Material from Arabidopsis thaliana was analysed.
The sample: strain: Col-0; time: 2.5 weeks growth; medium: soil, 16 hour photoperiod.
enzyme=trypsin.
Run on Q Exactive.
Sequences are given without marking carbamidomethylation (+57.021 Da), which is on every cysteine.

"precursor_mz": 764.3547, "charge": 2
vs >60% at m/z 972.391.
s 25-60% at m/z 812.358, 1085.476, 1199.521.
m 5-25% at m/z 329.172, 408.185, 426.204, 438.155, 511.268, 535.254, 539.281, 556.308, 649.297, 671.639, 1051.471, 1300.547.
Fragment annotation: 535.254 y_4, 649.297 y_5 +N, 812.358 y_6 +Y, 972.391 y_7 +C, 1085.476 y_8 +I, 1199.521 y_9 +N, 556.308 b_6, 539.281 b_6-NH3
Peptide: GGITNICYNCLDK, 0.99
Mass error: +6.0 ppm; Share of listed intensity explained: 73%; Cleavages seen: 6 of 12; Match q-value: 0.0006; Measured neutral mass: 1526.695 Da; Order taken from the database: G1-T4, C10-K13